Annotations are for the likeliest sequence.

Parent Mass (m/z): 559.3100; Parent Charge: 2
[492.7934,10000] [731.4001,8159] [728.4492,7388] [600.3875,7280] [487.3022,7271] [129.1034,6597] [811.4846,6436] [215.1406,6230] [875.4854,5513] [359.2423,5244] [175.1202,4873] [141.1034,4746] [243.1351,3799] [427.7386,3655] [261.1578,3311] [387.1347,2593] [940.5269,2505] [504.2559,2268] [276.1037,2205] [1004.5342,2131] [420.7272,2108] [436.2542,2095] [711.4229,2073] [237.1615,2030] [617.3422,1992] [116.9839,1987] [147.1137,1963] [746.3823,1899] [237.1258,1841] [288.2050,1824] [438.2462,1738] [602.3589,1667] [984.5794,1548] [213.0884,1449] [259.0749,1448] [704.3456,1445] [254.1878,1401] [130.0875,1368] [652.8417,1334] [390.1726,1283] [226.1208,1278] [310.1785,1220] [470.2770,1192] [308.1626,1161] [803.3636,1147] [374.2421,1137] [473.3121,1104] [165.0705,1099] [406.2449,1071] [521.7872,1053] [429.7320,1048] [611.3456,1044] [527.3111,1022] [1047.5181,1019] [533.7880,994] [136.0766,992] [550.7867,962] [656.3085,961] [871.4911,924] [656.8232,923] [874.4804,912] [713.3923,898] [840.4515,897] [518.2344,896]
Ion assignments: y1+ at 175.12, y2+ at 288.21, y3+ at 359.24, y4+ at 487.30, y5+ at 600.39, y6+ at 728.45, y7+ at 875.49, y7++ at 438.25, y8+ at 1004.53, b2+ at 243.14, b3+ at 390.17, b4+ at 518.23, y4-NH3+ at 470.28, y6-NH3+ at 711.42, y7-CH4SO+ at 811.48, y7-CH4SO++ at 406.24, y7-NH3++ at 429.73, y8-CH4SO+ at 940.53, a2+ at 215.14, precursor-CH4SO++ at 527.31
Interpretation: IEM(+15.99)QLQAIR, high, 99%
Molecular formula: C47H84N14O15S; Theoretical neutral mass: 1116.5961 Da; Precursor mass error: +8.3 ppm; Share of listed intensity explained: 44%; Source protein: Cilia- and flagella-associated protein 36 (CFAP36, Q96G28)

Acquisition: Species of origin: Homo sapiens. The fragments were produced by HCD.